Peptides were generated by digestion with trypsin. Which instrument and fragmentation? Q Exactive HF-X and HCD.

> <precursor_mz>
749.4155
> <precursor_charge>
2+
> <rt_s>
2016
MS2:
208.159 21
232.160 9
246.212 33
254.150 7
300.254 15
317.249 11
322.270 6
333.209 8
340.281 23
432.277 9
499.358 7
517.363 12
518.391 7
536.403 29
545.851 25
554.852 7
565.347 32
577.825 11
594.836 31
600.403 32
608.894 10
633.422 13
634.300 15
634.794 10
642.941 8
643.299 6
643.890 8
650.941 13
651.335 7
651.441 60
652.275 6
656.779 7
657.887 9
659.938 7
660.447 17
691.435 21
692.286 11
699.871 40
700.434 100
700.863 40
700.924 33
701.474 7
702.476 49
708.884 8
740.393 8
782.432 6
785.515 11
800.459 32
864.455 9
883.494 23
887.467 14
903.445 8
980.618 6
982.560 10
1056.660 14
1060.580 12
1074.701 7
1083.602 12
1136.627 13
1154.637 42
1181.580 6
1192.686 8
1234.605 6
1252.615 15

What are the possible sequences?
  LK[+4.0251]ATVT[+79.9663]PS[+79.9663]PVK[+4.0251]GK[+4.0251] (very strong)

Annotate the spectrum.
208.16 → y2
246.21 → b2
317.25 → b3
322.27 → y3-18
340.28 → y3
499.36 → b5-18
517.36 → b5
536.40 → y5
577.83 → y11-98^2
600.40 → b6-98
643.89 → y12-98^2
700.43 → precursor-98^2
702.48 → y7-98
782.43 → y7-18
800.46 → y7
864.46 → b8-98
883.49 → y8-98
982.56 → y9-98
1060.58 → b10-98
1083.60 → y10-98
1154.64 → y11-98
1181.58 → y10
1192.69 → b11-98
1234.61 → y11-18
1252.62 → y11

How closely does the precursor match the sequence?
Theory gives m/z 749.4152; the error is then +0.4 ppm.